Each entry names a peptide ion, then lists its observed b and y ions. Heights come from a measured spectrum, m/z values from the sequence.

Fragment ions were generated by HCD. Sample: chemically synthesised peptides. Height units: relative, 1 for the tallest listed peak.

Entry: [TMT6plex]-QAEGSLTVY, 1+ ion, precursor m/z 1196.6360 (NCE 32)
<peaks>
702.362 Th, 1.000 b5
916.494 Th, 0.920 b7
815.446 Th, 0.730 b6
558.308 Th, 0.670 b3
358.229 Th, 0.570 b1
429.266 Th, 0.390 b2
615.330 Th, 0.360 b4
1015.562 Th, 0.360 b8
</peaks>

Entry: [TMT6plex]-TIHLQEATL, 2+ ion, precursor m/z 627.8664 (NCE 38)
<peaks>
411.755 Th, 1.000 b5(2+)
476.277 Th, 0.808 b6(2+)
581.361 Th, 0.778 b3
444.302 Th, 0.525 b2
347.726 Th, 0.354 b4(2+)
694.445 Th, 0.273 b4
511.795 Th, 0.252 b7(2+)
233.150 Th, 0.152 y2
331.218 Th, 0.152 b1
822.503 Th, 0.050 b5
132.102 Th, 0.040 y1
951.546 Th, 0.030 b6
562.319 Th, 0.010 b8(2+)
1022.583 Th, 0.010 b7
</peaks>

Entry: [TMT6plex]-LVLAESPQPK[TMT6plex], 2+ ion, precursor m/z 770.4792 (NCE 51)
<peaks>
343.254 Th, 1.000 b1
442.323 Th, 0.560 b2
473.328 Th, 0.400 y2
555.407 Th, 0.260 b3
376.276 Th, 0.170 y1
626.444 Th, 0.120 b4
755.486 Th, 0.050 b5
698.440 Th, 0.010 y4
</peaks>

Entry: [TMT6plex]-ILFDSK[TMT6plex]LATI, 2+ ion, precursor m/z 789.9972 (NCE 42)
<peaks>
343.254 Th, 1.000 b1
718.434 Th, 0.480 b4
456.338 Th, 0.470 b2
581.865 Th, 0.270 b6(2+)
861.561 Th, 0.180 y6
638.407 Th, 0.170 b7(2+)
603.407 Th, 0.140 b3
673.926 Th, 0.120 b8(2+)
805.466 Th, 0.100 b5
1123.656 Th, 0.090 y8
976.588 Th, 0.080 y7
1236.740 Th, 0.080 y9
774.529 Th, 0.040 y5
724.450 Th, 0.030 b9(2+)
233.150 Th, 0.020 y2
1162.724 Th, 0.020 b6
132.102 Th, 0.010 y1
</peaks>

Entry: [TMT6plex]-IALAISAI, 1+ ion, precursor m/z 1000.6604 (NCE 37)
<peaks>
598.413 Th, 1.000 b4
414.291 Th, 0.940 b2
527.375 Th, 0.900 b3
343.254 Th, 0.520 b1
711.497 Th, 0.210 b5
798.529 Th, 0.110 b6
869.566 Th, 0.010 b7
</peaks>

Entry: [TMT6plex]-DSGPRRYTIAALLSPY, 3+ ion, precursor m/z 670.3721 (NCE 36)
<peaks>
279.134 Th, 1.000 y2
765.933 Th, 0.240 b12(2+)
709.391 Th, 0.220 b11(2+)
366.166 Th, 0.130 y3
822.475 Th, 0.110 b13(2+)
345.197 Th, 0.100 b1
865.991 Th, 0.080 b14(2+)
182.081 Th, 0.060 y1
673.873 Th, 0.060 b10(2+)
832.960 Th, 0.020 y15(2+)
638.354 Th, 0.010 b9(2+)
</peaks>

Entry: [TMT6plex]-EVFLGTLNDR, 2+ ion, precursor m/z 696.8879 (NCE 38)
<peaks>
175.119 Th, 1.000 y1
359.213 Th, 0.670 b1
605.350 Th, 0.430 b3
458.281 Th, 0.400 b2
718.434 Th, 0.240 b4
675.342 Th, 0.200 y6
775.455 Th, 0.200 b5
935.495 Th, 0.180 y8
876.503 Th, 0.170 b6
1034.563 Th, 0.170 y9
788.426 Th, 0.120 y7
1218.657 Th, 0.110 b9
290.146 Th, 0.060 y2
404.189 Th, 0.040 y3
517.273 Th, 0.040 y4
618.321 Th, 0.030 y5
989.587 Th, 0.030 b7
1103.630 Th, 0.020 b8
</peaks>

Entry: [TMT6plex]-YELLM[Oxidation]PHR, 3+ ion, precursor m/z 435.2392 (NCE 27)
<peaks>
409.231 Th, 1.000 y3
635.360 Th, 0.660 b3
748.444 Th, 0.420 b4
522.276 Th, 0.300 b2
556.266 Th, 0.230 y4
205.119 Th, 0.150 y3(2+)
175.119 Th, 0.110 y1
278.637 Th, 0.080 y4(2+)
312.178 Th, 0.050 y2
669.350 Th, 0.040 y5
895.480 Th, 0.040 b5
335.179 Th, 0.030 y5(2+)
393.234 Th, 0.030 b1
</peaks>

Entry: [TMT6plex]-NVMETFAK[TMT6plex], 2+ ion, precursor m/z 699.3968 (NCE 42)
<peaks>
344.213 Th, 1.000 b1
443.282 Th, 0.460 b2
376.276 Th, 0.400 y1
447.313 Th, 0.270 y2
703.365 Th, 0.250 b4
574.322 Th, 0.230 b3
594.381 Th, 0.150 y3
695.429 Th, 0.130 y4
804.412 Th, 0.130 b5
824.472 Th, 0.070 y5
955.512 Th, 0.070 y6
951.481 Th, 0.050 b6
1022.518 Th, 0.030 b7
1054.580 Th, 0.030 y7
</peaks>

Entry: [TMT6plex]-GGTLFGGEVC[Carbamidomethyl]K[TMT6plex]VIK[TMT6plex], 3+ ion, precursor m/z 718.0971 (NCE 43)
<peaks>
376.276 Th, 1.000 y1
445.261 Th, 0.510 b3
489.360 Th, 0.480 y2
558.345 Th, 0.430 b4
948.499 Th, 0.250 b8
588.428 Th, 0.230 y3
344.213 Th, 0.190 b2
705.413 Th, 0.190 b5
287.192 Th, 0.170 b1
819.456 Th, 0.150 b7
782.932 Th, 0.130 b11(2+)
553.362 Th, 0.110 y5(2+)
762.435 Th, 0.110 b6
602.896 Th, 0.090 y6(2+)
832.466 Th, 0.090 b12(2+)
1047.567 Th, 0.090 b9
724.439 Th, 0.070 y9(2+)
473.347 Th, 0.060 y4(2+)
797.973 Th, 0.060 y10(2+)
1105.717 Th, 0.050 y5
1207.598 Th, 0.040 b10
854.515 Th, 0.030 y11(2+)
695.928 Th, 0.020 y8(2+)
889.008 Th, 0.020 b13(2+)
933.550 Th, 0.020 y13(2+)
945.686 Th, 0.020 y4
1204.785 Th, 0.020 y6
1447.871 Th, 0.020 y9
</peaks>

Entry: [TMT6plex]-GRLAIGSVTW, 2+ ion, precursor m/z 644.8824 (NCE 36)
<peaks>
442.779 Th, 1.000 b7(2+)
306.145 Th, 0.980 y2
884.552 Th, 0.810 b7
542.837 Th, 0.780 b9(2+)
205.097 Th, 0.770 y1
492.314 Th, 0.640 b8(2+)
983.620 Th, 0.480 b8
443.293 Th, 0.300 b2
1084.668 Th, 0.280 b9
797.519 Th, 0.160 b6
399.263 Th, 0.140 b6(2+)
627.414 Th, 0.090 b4
740.498 Th, 0.080 b5
370.753 Th, 0.070 b5(2+)
</peaks>

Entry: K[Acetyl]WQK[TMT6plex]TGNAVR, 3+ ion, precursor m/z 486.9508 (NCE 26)
<peaks>
551.830 Th, 1.000 y8(2+)
487.801 Th, 0.460 y7(2+)
644.870 Th, 0.300 y9(2+)
357.192 Th, 0.210 b2
617.337 Th, 0.180 y6
421.758 Th, 0.160 b4(2+)
516.289 Th, 0.150 y5
175.119 Th, 0.090 y1
459.267 Th, 0.050 y4
472.282 Th, 0.050 b5(2+)
485.251 Th, 0.050 b3
642.867 Th, 0.030 b9(2+)
345.224 Th, 0.020 y3
274.187 Th, 0.010 y2
</peaks>

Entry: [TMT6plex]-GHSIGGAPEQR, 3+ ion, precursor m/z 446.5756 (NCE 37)
<peaks>
714.353 Th, 1.000 y7
424.251 Th, 0.740 b2
511.283 Th, 0.650 b3
212.629 Th, 0.610 b2(2+)
256.145 Th, 0.560 b3(2+)
529.273 Th, 0.560 y4
175.119 Th, 0.350 y1
303.178 Th, 0.320 y2
265.140 Th, 0.210 y4(2+)
287.192 Th, 0.150 b1
657.331 Th, 0.150 y6
341.198 Th, 0.130 b5(2+)
369.708 Th, 0.110 b6(2+)
432.220 Th, 0.110 y3
827.437 Th, 0.090 y8
600.310 Th, 0.060 y5
405.227 Th, 0.050 b7(2+)
</peaks>

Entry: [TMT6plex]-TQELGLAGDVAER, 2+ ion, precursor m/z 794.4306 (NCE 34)
<peaks>
474.267 Th, 1.000 y4
175.119 Th, 0.510 y1
588.319 Th, 0.420 b3
1114.594 Th, 0.410 b9
758.425 Th, 0.320 b5
331.218 Th, 0.250 b1
887.458 Th, 0.240 y9
701.403 Th, 0.220 b4
871.509 Th, 0.210 b6
1000.542 Th, 0.180 y10
459.276 Th, 0.170 b2
717.353 Th, 0.120 y7
942.546 Th, 0.120 b7
375.199 Th, 0.080 y3
1129.585 Th, 0.080 y11
646.315 Th, 0.070 y6
1257.643 Th, 0.070 y12
830.437 Th, 0.050 y8
1413.742 Th, 0.050 b12
304.162 Th, 0.040 y2
999.567 Th, 0.040 b8
1213.663 Th, 0.030 b10
1284.700 Th, 0.030 b11
</peaks>